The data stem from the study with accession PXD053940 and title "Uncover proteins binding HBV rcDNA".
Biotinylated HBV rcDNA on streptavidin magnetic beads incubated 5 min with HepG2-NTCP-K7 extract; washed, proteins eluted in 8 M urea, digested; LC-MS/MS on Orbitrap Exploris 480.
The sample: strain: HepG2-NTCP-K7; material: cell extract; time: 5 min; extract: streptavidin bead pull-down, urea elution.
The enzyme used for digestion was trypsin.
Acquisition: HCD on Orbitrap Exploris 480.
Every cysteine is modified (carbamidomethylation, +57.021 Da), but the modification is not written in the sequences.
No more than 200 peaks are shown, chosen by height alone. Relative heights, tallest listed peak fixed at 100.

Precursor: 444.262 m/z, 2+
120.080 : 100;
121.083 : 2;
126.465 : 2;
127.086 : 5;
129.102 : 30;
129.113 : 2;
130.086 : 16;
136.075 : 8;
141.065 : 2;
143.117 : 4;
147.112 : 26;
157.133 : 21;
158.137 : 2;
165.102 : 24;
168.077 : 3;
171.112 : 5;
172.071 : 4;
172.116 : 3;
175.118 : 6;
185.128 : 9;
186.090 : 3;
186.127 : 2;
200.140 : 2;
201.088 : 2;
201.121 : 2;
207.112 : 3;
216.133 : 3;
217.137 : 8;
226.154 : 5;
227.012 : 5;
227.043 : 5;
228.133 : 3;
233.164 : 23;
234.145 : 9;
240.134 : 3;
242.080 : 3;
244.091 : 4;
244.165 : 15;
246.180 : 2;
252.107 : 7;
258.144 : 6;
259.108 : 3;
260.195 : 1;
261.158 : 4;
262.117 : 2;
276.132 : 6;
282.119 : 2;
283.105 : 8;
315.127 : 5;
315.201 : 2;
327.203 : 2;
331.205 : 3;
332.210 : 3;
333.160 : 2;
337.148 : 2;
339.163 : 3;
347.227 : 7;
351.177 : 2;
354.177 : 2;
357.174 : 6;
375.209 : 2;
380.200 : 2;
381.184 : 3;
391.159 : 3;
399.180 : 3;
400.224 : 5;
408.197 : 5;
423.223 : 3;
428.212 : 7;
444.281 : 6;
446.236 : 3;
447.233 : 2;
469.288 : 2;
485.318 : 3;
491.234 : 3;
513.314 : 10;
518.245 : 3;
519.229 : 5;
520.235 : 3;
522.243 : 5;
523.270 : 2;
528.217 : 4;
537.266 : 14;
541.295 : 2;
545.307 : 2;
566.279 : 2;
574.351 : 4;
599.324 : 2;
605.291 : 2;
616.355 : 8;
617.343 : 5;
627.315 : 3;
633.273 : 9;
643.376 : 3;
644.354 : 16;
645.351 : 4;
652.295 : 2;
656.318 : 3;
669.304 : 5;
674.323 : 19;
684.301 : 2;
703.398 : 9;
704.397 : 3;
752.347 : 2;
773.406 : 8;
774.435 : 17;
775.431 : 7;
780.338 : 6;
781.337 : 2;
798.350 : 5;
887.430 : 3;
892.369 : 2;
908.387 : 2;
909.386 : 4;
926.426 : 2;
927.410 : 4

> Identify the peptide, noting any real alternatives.
  LAENLISK (very strong, 99%)

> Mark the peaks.
147.112: y1
234.145: y2
347.227: y3
574.351: y5
703.398: y6
774.435: y7
185.128: b2
428.212: b4
541.295: b5
129.102: y1-H2O
130.086: y1-NH3
216.133: y2-H2O
157.133: a2
158.137: a2 iso1
704.397: y6 iso1
Likely interfering peptide: IFQGNVHNFEK, 3+, precursor 444.89. Ions: b2 261.158, y3 423.223, b4 446.236, y4 537.266, y5 674.323, y7 887.430